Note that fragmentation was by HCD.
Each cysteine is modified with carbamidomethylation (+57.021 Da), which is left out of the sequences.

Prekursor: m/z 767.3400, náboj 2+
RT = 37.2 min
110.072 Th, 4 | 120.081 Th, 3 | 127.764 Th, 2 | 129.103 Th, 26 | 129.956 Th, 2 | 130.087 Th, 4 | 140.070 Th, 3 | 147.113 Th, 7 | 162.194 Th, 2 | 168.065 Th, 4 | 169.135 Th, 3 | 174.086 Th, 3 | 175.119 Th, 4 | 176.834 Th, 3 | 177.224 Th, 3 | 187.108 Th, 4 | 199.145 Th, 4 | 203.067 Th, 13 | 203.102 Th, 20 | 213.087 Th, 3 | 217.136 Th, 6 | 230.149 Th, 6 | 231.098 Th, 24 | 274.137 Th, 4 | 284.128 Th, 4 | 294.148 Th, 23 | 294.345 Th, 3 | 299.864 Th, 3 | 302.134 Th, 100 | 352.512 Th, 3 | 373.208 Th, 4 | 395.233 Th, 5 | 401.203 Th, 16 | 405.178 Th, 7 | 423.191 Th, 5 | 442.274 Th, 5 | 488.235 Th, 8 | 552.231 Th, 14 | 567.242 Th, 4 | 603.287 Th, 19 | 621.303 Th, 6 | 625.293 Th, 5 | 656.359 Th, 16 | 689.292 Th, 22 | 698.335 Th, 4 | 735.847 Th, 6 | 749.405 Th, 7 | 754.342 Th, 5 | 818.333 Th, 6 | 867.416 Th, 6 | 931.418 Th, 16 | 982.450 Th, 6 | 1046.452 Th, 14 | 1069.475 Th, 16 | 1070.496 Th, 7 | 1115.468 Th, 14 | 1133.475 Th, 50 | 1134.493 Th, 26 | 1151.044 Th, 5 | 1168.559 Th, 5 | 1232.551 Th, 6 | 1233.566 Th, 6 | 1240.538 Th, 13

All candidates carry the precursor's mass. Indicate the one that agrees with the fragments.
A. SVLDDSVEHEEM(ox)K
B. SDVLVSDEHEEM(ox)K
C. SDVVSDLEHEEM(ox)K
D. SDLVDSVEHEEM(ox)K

It is C, SDVVSDLEHEEM(ox)K.

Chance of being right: 0.99
Peaks accounted for: b3 302.13, y9 1133.48, y1-H2O 129.10, y2 294.15, y5 689.29, b4 401.20, y9-CH4SO 1069.48, y7 931.42, y8 1046.45, y9-H2O 1115.47, y4 552.23, b2 203.07, b11 1240.54, b5 488.24, y1 147.11, y3-H2O 405.18, y6 818.33, b9 982.45, y2-CH4SO 230.15, y10 1232.55, y7-CH4SO 867.42, y6-CH4SO 754.34, y3 423.19, y5-CH4SO 625.29, y9²⁺ 567.24, b7-H2O 698.34, immonium H 110.07, a4 373.21, a3 274.14, b3-H2O 284.13, y1-NH3 130.09, VS internal 187.11, VV internal 199.15